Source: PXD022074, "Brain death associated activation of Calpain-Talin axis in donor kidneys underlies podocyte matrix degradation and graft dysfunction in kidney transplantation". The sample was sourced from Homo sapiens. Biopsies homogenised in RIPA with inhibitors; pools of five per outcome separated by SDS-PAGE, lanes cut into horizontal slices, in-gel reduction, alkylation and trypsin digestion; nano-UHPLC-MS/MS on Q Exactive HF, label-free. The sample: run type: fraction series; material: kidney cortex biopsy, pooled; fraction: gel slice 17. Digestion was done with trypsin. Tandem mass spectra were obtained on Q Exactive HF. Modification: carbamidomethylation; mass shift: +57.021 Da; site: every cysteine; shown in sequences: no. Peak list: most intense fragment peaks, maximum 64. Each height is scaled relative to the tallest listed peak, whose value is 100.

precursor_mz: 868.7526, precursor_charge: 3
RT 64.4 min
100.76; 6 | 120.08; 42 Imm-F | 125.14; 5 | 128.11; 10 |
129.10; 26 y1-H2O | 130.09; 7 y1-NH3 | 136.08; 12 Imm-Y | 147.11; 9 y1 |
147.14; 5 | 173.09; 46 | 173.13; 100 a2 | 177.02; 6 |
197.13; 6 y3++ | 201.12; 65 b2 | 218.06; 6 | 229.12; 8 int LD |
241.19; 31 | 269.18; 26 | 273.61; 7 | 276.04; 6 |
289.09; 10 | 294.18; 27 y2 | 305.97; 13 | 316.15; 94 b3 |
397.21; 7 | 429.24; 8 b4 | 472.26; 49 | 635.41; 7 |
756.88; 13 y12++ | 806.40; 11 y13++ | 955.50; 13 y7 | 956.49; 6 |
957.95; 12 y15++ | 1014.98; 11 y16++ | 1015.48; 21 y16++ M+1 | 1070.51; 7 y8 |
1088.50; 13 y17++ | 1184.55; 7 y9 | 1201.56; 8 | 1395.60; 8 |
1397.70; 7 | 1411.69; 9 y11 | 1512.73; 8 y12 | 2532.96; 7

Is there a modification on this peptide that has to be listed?
Yes. Reportable: methylation on E8.

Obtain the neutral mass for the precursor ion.
Mass (neutral) 2603.236 Da, computed as (m/z − 1.00728) × 3.

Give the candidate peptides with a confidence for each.
SLDLFNCE[Methyl]VTNLNDYRENVFK (0.90)

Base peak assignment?
It is a2 at m/z 173.13: the first 2 residues (SL), charge 1+, minus CO.

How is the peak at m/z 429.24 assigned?
It is b4 at m/z 429.24: the first 4 residues (SLDL), charge 1+.

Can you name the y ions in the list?
y1, y2, y3, y7, y8, y9, y11, y12, y13, y15, y16 and y17.

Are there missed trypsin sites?
Missed cleavage count: 1; located after R16.